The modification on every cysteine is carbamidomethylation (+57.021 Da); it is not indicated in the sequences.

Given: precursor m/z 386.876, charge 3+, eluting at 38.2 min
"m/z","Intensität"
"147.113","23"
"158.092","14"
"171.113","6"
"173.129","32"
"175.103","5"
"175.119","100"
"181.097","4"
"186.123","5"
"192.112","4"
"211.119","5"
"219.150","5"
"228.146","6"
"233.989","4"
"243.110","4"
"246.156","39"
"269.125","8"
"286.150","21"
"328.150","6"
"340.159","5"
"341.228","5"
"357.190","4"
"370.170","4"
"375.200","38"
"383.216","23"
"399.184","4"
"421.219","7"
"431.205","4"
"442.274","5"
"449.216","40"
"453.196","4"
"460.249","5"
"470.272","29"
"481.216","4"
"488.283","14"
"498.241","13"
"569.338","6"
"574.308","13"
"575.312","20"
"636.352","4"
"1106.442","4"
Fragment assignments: 175.119 -> y1 +R, 246.156 -> y2 +A, 375.200 -> y3 +E, 488.283 -> y4 +I, 575.312 -> y5 +S, 186.123 -> b2 +GK, 158.092 -> y1-NH3, 228.146 -> y2-H2O, 357.190 -> y3-H2O, 470.272 -> y4-H2O, 328.150 -> PTE internal
Proposed peptide: GKPTEASIEAR
Certainty: very strong
Modified residues: none
Chemical formula: C48H83N15O18
Theoretical neutral mass: 1157.6041 Da
Intensity explained: 51%
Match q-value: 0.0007
Observed mass: 1157.606 Da

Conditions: The biological material was derived from Homo sapiens. Sample conditions: material: primary meningeal cells; extract: tryptic digest, total proteome. Protein digestion was performed with trypsin. Instrument for these spectra: Q Exactive HF.